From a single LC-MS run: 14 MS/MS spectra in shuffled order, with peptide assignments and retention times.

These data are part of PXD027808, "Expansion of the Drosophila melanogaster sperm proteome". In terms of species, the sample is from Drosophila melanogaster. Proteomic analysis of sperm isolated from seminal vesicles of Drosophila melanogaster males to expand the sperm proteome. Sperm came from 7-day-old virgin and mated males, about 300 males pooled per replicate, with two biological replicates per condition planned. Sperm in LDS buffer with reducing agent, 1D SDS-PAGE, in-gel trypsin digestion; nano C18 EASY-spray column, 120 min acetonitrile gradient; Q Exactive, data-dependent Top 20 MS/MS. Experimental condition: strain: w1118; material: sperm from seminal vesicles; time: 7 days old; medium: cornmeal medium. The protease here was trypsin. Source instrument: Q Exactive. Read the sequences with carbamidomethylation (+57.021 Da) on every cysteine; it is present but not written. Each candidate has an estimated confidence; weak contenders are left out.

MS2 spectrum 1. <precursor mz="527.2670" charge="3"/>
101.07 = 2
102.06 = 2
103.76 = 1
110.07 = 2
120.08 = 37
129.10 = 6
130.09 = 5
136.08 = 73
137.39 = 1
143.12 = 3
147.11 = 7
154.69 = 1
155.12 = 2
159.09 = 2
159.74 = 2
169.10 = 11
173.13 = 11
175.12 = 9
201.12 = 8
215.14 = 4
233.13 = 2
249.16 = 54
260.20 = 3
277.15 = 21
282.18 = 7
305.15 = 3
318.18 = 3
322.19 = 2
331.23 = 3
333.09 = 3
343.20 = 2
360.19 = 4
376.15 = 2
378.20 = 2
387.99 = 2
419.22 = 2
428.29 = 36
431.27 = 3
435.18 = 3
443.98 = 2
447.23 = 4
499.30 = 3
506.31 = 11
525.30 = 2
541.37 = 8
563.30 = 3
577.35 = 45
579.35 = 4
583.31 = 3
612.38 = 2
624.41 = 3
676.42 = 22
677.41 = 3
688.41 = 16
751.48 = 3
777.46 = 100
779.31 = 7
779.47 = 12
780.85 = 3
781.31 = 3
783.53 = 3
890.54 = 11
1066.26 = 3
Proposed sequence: FGLEGCDIM(ox)IPAIK [99%]
What each peak is: {"102.06": "immonium E", "120.08": "immonium F", "129.10": "y1-H2O", "130.09": "y1-NH3", "147.11": "y1", "260.20": "y2", "282.18": "internal IPA", "318.18": "b3", "331.23": "y3", "333.09": "internal GCD", "376.15": "internal DIM(ox)", "428.29": "y4", "447.23": "b4", "541.37": "y5", "624.41": "y6-CH4SO", "688.41": "y6", "779.31": "b7"}
Further peaks fit a co-eluting peptide: YLTVAAIFR/2 at m/z 527.31, with y1 175.12, b2 277.15, y2 322.19, b3 378.20, y4 506.31, y5 577.35, y6 676.42, y7 777.46, y8 890.54
RT (min): 77.9

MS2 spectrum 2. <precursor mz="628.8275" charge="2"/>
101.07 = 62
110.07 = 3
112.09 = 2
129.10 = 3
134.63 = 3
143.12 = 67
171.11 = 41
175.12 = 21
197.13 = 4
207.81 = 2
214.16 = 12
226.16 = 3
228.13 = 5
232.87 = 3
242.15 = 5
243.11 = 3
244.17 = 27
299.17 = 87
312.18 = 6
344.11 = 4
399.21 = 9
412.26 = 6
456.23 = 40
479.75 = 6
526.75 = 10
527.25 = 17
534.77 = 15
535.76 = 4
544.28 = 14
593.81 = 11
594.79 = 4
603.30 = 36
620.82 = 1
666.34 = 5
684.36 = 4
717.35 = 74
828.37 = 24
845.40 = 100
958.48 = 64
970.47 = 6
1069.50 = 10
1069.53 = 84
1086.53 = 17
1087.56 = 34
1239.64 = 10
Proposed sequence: AVQLQNFGSHR [99%]
What each peak is: {"101.07": "immonium Q", "110.07": "immonium H", "143.12": "a2", "171.11": "b2", "175.12": "y1", "214.16": "internal QL-CO", "228.13": "internal VQ", "242.15": "internal QL", "299.17": "b3", "312.18": "y2", "399.21": "y3", "412.26": "b4", "456.23": "y4", "479.75": "y8^2", "534.77": "y9-H2O^2", "603.30": "y5", "717.35": "y6", "828.37": "y7-NH3", "845.40": "y7", "958.48": "y8"}
RT (min): 43.9

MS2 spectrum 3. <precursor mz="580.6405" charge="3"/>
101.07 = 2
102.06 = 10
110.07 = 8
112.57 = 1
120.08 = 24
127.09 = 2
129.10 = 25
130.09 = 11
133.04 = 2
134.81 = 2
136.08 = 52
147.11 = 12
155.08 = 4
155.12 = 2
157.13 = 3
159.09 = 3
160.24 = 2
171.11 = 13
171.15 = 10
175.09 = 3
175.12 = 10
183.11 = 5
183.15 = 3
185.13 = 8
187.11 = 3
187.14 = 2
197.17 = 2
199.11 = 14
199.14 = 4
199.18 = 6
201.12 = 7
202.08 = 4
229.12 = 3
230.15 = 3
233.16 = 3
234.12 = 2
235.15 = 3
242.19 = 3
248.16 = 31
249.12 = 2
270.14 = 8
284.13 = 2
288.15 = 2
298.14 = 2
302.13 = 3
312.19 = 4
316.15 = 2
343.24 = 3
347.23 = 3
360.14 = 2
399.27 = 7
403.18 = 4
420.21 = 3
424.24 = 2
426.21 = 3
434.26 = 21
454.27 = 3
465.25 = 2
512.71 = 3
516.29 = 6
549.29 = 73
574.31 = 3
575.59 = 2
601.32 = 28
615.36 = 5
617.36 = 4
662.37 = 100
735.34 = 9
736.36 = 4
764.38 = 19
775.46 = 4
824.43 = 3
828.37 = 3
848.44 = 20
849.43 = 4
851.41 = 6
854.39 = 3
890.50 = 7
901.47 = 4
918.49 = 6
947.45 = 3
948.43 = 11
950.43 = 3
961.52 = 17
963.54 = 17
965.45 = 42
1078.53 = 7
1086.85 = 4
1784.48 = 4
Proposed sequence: KLTEEYSNIIDSVTK [99%]
What each peak is: {"102.06": "immonium E", "129.10": "y1-H2O", "130.09": "y1-NH3", "136.08": "immonium Y", "147.11": "y1", "183.11": "internal VT-H2O", "187.11": "internal SV", "201.12": "internal VT", "202.08": "internal SN", "229.12": "internal ID", "230.15": "y2-H2O", "242.19": "b2", "248.16": "y2", "284.13": "internal DSV-H2O", "302.13": "internal DSV", "343.24": "b3", "347.23": "y3", "403.18": "internal DSVT", "426.21": "b7^2", "434.26": "y4", "454.27": "b4-H2O", "549.29": "y5", "601.32": "b5", "662.37": "y6", "764.38": "b6", "775.46": "y7", "851.41": "b7", "947.45": "b8-H2O", "948.43": "b8-NH3", "965.45": "b8", "1078.53": "b9"}
RT (min): 68.6

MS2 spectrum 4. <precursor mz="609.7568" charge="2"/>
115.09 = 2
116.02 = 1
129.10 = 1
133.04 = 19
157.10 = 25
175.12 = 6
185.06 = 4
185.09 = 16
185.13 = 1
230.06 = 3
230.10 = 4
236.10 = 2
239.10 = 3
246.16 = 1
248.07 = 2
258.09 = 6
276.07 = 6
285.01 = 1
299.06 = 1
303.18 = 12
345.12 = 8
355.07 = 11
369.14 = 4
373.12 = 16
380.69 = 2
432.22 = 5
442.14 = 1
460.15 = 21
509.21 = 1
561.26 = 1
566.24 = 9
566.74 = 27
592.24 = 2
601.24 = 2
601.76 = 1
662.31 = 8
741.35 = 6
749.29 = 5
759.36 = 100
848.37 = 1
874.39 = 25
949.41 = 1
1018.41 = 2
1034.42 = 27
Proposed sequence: SPCDPTEEQR [99%]
What each peak is: {"133.04": "immonium C(cam)", "157.10": "a2", "175.12": "y1", "185.09": "b2", "230.10": "internal PC-CO", "248.07": "internal CD-CO", "258.09": "internal PC", "276.07": "internal CD", "303.18": "y2", "345.12": "b3", "373.12": "internal PCD", "432.22": "y3", "442.14": "b4-H2O", "460.15": "b4", "561.26": "y4", "566.24": "y9^2", "601.24": "precursor-NH3^2", "662.31": "y5", "741.35": "y6-H2O", "759.36": "y6", "874.39": "y7", "1034.42": "y8"}
RT (min): 27.4

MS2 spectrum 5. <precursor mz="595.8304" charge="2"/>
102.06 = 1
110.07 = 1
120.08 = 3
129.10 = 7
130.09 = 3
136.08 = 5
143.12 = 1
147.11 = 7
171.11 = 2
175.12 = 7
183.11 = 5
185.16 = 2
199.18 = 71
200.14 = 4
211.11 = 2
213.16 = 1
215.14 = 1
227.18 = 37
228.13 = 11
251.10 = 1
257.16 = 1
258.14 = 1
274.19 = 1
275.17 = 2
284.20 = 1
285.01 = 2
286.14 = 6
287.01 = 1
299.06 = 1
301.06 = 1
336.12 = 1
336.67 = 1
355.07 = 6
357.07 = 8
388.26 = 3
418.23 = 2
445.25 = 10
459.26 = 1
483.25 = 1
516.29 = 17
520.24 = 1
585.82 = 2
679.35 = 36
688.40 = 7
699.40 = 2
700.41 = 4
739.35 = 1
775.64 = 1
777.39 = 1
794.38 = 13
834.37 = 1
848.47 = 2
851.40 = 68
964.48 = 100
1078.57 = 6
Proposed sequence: LILGDYAGNVR [99%]
What each peak is: {"136.08": "immonium Y", "143.12": "internal LG-CO", "171.11": "internal LG", "175.12": "y1", "199.18": "a2", "227.18": "b2", "257.16": "y2-NH3", "274.19": "y2", "284.20": "internal ILG", "286.14": "internal LGD", "336.12": "internal GDY", "445.25": "y4", "516.29": "y5", "679.35": "y6", "794.38": "y7", "834.37": "y8-NH3", "851.40": "y8", "964.48": "y9"}
RT (min): 60.1

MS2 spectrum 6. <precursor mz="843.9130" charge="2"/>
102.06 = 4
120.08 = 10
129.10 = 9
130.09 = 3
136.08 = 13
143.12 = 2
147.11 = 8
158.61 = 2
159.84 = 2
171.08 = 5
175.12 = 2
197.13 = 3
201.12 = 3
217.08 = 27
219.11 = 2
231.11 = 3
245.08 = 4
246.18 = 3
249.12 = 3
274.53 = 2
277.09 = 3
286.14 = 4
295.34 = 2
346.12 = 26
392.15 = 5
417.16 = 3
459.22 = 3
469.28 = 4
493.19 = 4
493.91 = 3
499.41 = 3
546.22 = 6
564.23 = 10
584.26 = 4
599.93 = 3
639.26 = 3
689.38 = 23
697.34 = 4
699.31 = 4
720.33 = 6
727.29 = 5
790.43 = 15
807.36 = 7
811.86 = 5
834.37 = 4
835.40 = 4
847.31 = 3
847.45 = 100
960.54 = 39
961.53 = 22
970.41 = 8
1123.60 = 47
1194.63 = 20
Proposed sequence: TDEFAYLGTGTGDIVK [99%]
What each peak is: {"102.06": "immonium E", "120.08": "immonium F", "129.10": "y1-H2O", "130.09": "y1-NH3", "136.08": "immonium Y", "147.11": "y1", "217.08": "b2", "219.11": "internal FA", "245.08": "internal DE", "246.18": "y2", "286.14": "internal GDI", "346.12": "b3", "392.15": "internal DEF", "493.19": "b4", "546.22": "b5-H2O", "564.23": "b5", "689.38": "y7", "727.29": "b6", "790.43": "y8", "835.40": "precursor-NH3^2", "847.45": "y9", "960.54": "y10", "1123.60": "y11", "1194.63": "y12"}
RT (min): 71.0

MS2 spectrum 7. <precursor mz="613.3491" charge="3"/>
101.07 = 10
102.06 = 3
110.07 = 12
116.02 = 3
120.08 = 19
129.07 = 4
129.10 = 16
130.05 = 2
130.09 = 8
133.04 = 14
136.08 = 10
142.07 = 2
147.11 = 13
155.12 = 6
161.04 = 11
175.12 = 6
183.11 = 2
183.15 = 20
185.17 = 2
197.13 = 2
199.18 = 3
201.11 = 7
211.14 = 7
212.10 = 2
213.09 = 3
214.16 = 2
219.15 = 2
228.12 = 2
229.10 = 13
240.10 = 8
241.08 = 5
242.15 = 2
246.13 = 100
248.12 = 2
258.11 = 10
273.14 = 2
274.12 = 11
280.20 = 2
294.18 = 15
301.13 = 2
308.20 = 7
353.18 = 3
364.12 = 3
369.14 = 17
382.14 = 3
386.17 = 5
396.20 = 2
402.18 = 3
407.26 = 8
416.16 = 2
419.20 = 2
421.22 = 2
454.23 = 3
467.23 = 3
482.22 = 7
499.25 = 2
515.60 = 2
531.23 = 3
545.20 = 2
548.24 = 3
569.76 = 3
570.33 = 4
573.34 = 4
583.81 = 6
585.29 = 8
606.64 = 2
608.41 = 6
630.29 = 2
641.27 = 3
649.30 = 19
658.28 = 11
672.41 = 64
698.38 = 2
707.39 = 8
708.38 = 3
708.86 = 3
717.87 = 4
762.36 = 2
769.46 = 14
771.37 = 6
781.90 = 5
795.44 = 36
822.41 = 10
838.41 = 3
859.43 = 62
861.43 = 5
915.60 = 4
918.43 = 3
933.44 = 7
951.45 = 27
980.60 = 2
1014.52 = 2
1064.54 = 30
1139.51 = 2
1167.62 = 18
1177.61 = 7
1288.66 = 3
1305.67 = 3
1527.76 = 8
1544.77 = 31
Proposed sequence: KM(ox)LLAVPPIPITEM(ox)PR [99%]
What each peak is: {"102.06": "immonium E", "175.12": "y1", "308.20": "internal PPI", "402.18": "y3-NH3", "419.20": "y3", "421.22": "y7-H2O^2", "531.23": "y4-NH3", "548.24": "y4", "573.34": "b5", "583.81": "y10^2", "585.29": "y5-CH4SO", "608.41": "b6-CH4SO", "649.30": "y5", "672.41": "b6", "698.38": "y6-CH4SO", "769.46": "b7", "859.43": "y7", "915.60": "b9-CH4SO"}
Further peaks fit a co-eluting peptide: CIQEQLIEDHYLFK/3 at m/z 612.64, with y1 147.11, b2 274.12, y2 294.18, y3 407.26, y4 570.33, y5 707.39, y6 822.41, y7 951.45, y8 1064.54, y10 1305.67
RT (min): 69.7

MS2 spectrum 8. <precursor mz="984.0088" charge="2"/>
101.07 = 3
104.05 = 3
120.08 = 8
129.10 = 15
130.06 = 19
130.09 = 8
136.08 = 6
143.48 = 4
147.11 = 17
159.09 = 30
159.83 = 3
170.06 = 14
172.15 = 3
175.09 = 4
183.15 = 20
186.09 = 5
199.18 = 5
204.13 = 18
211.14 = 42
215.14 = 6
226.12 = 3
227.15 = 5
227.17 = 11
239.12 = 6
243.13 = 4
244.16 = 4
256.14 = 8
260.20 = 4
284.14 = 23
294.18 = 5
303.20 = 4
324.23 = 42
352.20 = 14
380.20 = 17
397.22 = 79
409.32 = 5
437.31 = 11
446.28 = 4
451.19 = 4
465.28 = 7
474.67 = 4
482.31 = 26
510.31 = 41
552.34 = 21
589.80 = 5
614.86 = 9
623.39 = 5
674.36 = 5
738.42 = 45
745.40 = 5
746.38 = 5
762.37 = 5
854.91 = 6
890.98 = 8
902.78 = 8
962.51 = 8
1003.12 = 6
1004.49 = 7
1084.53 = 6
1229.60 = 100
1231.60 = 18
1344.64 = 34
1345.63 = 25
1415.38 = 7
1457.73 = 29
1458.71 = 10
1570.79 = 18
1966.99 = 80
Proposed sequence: WPLIIDPQMQANNWIK [99%]
What each peak is: {"101.07": "immonium Q", "104.05": "immonium M", "129.10": "y1-H2O", "130.09": "y1-NH3", "147.11": "y1", "159.09": "immonium W", "183.15": "internal PL-CO", "186.09": "internal AN", "199.18": "internal LI-CO", "211.14": "internal PL", "226.12": "internal PQ", "227.17": "internal LI", "256.14": "a2", "260.20": "y2", "284.14": "b2", "324.23": "internal PLI", "397.22": "b3", "437.31": "internal PLII", "446.28": "y3", "510.31": "b4", "552.34": "internal PLIID", "623.39": "b5", "674.36": "y5", "738.42": "b6", "745.40": "y6", "890.98": "y15^2", "1004.49": "y8", "1229.60": "y10", "1344.64": "y11", "1457.73": "y12", "1570.79": "y13"}
RT (min): 91.3

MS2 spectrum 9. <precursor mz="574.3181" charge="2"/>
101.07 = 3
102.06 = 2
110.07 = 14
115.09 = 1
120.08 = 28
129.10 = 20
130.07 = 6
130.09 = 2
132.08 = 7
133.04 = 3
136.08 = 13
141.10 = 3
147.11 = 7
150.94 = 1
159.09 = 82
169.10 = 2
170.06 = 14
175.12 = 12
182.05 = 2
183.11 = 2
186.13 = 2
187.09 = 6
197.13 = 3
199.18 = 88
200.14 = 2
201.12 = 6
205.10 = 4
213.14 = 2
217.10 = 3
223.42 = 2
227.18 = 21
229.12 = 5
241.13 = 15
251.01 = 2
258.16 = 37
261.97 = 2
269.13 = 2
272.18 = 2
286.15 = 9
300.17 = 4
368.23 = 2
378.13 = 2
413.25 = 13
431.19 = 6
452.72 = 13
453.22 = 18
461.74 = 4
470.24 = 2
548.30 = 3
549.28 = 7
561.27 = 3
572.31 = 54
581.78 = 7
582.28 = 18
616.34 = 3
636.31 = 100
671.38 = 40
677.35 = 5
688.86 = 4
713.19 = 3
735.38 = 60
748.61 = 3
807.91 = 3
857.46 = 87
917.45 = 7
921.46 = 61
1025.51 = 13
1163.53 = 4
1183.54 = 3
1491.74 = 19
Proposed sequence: LIWVSQM(ox)VR [99%]
What each peak is: {"101.07": "immonium Q", "159.09": "immonium W", "175.12": "y1", "199.18": "a2", "227.18": "b2", "258.16": "internal WV-CO", "272.18": "internal IW-CO", "286.15": "internal WV", "300.17": "internal IW", "413.25": "b3", "452.72": "y7-NH3^2", "549.28": "y4", "572.31": "y5-CH4SO", "636.31": "y5", "671.38": "y6-CH4SO", "735.38": "y6", "857.46": "y7-CH4SO", "921.46": "y7"}
RT (min): 61.0

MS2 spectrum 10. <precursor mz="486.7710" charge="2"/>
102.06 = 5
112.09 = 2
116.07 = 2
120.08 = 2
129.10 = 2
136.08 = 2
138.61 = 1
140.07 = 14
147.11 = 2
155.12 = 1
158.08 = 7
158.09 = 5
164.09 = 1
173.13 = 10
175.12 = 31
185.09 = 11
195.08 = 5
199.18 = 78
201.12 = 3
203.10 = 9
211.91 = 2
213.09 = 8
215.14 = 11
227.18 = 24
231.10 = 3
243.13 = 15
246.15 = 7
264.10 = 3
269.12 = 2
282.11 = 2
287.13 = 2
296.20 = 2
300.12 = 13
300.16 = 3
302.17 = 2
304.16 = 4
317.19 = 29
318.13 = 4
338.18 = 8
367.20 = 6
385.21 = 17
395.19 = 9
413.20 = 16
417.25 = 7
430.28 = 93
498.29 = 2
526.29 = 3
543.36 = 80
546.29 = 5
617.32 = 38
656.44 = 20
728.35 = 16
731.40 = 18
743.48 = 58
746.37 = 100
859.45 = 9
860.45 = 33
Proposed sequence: LLEAELER [99%]
What each peak is: {"102.06": "immonium E", "112.09": "immonium R-NH3", "158.09": "y1-NH3", "175.12": "y1", "199.18": "a2", "227.18": "b2", "287.13": "y2-NH3", "300.16": "y5-H2O^2", "304.16": "y2", "417.25": "y3", "546.29": "y4", "617.32": "y5", "728.35": "y6-H2O", "746.37": "y6", "859.45": "y7"}
Further peaks fit a co-eluting peptide: ETSLIIAAR/2 at m/z 487.29, with b2 231.10, y2 246.15, y3 317.19, b3 318.13, y4 430.28, y5 543.36, y6 656.44, y7 743.48
RT (min): 50.4

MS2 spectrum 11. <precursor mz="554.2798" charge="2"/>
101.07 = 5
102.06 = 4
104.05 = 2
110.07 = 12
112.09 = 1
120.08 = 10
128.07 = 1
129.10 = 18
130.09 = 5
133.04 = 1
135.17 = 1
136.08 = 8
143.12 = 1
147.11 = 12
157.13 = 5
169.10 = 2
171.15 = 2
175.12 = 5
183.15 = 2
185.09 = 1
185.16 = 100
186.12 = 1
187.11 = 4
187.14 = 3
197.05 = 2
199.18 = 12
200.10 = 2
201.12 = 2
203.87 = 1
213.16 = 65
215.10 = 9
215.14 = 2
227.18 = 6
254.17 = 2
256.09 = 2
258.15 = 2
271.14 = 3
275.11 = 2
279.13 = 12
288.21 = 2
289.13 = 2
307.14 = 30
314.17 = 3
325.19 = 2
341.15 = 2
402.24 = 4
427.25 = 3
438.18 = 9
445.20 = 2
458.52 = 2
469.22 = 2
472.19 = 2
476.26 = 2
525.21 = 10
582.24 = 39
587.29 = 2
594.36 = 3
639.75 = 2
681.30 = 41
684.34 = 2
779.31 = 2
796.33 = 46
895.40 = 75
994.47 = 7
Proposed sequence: LVVDVGSMCK [99%]
What each peak is: {"104.05": "immonium M", "129.10": "y1-H2O", "130.09": "y1-NH3", "133.04": "immonium C(cam)", "147.11": "y1", "185.16": "a2", "187.11": "internal VD-CO", "213.16": "b2", "215.10": "internal VD", "289.13": "y2-H2O", "307.14": "y2", "314.17": "internal VVD", "427.25": "b4", "438.18": "y3", "525.21": "y4", "582.24": "y5", "681.30": "y6", "779.31": "y7-NH3", "796.33": "y7", "895.40": "y8", "994.47": "y9"}
RT (min): 54.7

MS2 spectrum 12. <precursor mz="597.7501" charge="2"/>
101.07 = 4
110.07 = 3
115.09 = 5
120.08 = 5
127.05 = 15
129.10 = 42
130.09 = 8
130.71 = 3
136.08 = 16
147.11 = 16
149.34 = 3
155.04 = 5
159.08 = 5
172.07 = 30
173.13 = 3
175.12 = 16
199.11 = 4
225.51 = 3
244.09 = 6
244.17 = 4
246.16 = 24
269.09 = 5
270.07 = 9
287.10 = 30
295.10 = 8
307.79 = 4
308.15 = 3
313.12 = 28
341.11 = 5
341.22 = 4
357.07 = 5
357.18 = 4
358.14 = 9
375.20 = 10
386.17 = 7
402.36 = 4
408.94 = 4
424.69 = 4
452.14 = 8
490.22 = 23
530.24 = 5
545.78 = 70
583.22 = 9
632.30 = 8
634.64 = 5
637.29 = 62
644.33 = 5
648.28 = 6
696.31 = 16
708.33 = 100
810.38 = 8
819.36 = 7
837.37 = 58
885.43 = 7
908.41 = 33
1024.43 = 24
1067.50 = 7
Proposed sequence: GNDAEAFDEAR [90%]
What each peak is: {"120.08": "immonium F", "155.04": "b2-NH3", "172.07": "b2", "175.12": "y1", "246.16": "y2", "269.09": "b3-H2O", "270.07": "b3-NH3", "287.10": "b3", "341.11": "b4-NH3", "358.14": "b4", "375.20": "y3", "490.22": "y4", "637.29": "y5", "708.33": "y6", "819.36": "y7-H2O", "837.37": "y7", "908.41": "y8"}
RT (min): 39.7

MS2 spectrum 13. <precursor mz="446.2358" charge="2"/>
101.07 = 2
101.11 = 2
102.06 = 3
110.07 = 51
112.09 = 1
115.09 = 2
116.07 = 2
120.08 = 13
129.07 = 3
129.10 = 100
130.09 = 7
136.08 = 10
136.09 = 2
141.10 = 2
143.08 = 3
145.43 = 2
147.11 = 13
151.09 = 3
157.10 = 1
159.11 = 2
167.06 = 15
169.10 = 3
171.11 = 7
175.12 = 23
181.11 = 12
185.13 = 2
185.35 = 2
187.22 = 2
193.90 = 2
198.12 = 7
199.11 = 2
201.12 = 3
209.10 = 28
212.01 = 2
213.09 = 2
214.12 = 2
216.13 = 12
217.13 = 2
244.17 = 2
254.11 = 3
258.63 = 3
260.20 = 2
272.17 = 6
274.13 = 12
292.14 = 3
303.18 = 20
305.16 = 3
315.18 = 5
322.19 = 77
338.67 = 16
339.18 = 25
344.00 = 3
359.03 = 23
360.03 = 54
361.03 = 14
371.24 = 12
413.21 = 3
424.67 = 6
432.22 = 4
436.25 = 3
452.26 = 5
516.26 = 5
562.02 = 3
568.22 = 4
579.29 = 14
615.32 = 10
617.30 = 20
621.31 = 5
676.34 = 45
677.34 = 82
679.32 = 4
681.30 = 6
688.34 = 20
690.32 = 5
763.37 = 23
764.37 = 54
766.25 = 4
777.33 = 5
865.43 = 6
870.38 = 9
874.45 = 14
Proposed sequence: KSPFEQR [99%]
What each peak is: {"101.07": "immonium Q", "101.11": "a1", "102.06": "immonium E", "112.09": "immonium R-NH3", "120.08": "immonium F", "175.12": "y1", "198.12": "b2-H2O", "199.11": "b2-NH3", "216.13": "b2", "303.18": "y2", "338.67": "y5^2", "432.22": "y3", "579.29": "y4", "676.34": "y5", "763.37": "y6"}
RT (min): 31.8

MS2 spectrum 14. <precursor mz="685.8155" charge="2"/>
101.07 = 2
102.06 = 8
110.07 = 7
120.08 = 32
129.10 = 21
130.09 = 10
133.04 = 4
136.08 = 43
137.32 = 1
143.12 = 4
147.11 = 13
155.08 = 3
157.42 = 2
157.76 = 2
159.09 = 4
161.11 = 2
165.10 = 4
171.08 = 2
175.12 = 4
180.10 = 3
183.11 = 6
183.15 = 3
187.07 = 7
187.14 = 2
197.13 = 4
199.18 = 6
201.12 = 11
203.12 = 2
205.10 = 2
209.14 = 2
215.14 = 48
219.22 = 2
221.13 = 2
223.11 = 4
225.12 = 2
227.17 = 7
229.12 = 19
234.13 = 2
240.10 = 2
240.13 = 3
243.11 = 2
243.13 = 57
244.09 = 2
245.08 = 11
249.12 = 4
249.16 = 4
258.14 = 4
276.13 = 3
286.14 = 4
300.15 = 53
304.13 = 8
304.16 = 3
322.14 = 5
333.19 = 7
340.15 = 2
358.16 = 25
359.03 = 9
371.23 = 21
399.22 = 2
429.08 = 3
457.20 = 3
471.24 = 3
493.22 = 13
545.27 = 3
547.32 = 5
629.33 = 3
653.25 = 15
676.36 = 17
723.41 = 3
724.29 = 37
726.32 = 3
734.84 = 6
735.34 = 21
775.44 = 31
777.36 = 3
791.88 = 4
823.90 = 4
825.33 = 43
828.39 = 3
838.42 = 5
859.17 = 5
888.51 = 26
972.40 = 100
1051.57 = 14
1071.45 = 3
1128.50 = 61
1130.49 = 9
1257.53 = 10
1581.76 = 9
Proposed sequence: IEGVFTACCWK [99%]
What each peak is: {"102.06": "immonium E", "120.08": "immonium F", "129.10": "y1-H2O", "130.09": "y1-NH3", "133.04": "immonium C(cam)", "147.11": "y1", "159.09": "immonium W", "187.07": "internal EG", "215.14": "a2", "221.13": "internal FT-CO", "225.12": "b2-H2O", "243.13": "b2", "249.12": "internal FT", "286.14": "internal EGV", "300.15": "b3", "304.16": "internal GVF", "333.19": "y2", "371.23": "a4", "399.22": "b4", "493.22": "y3", "629.33": "b6-H2O", "653.25": "y4", "724.29": "y5", "825.33": "y6", "972.40": "y7", "1128.50": "y9", "1257.53": "y10"}
RT (min): 65.4